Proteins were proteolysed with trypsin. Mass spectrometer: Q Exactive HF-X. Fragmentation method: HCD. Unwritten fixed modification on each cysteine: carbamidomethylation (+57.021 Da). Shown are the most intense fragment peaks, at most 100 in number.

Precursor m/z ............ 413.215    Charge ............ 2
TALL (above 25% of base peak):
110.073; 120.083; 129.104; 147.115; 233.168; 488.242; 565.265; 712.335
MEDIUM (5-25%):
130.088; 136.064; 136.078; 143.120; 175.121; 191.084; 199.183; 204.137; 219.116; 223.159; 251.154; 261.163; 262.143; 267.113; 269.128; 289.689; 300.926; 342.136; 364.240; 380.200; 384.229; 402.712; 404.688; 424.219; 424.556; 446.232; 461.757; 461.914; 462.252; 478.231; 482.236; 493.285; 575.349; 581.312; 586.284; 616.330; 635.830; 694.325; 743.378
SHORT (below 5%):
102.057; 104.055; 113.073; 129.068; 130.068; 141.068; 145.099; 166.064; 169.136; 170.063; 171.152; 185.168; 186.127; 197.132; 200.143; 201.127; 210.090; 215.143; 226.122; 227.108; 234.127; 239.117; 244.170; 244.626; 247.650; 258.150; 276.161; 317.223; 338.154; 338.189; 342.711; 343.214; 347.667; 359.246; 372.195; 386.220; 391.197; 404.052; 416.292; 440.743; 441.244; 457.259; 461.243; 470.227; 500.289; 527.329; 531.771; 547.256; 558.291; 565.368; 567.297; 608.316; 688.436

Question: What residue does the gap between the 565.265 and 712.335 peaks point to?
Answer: The match is phenylalanine (F): gap 147.070, residue mass 147.068.

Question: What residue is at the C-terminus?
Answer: Arginine (R).

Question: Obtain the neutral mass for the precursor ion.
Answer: Multiplying (m/z − 1.00728) by 2 gives a neutral mass of 824.415 Da.

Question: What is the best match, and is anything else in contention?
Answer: LFSSSER
ID confidence: 95%
Alternative assignments: none in contention

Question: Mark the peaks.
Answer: imm E (102.057) | imm F (120.083) | y1 (175.121) | a2 (233.168) | b2 (261.163) | y6-H2O++ (347.667) | y3 (391.197) | y4 (478.231) | y5-H2O (547.256) | y5 (565.265) | y6-H2O (694.325) | y6 (712.335)

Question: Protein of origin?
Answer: ABC transporter domain-containing protein (RAK27_01155, A0AAW9JU97, Carnobacterium maltaromaticum), residues 40 to 46.

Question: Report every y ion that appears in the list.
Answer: y1, y3, y4, y5 and y6.

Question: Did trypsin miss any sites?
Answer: Missed sites: 0.

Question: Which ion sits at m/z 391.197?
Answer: The peak at m/z 391.197 is y3: the last 3 residues (SER), charge 1+.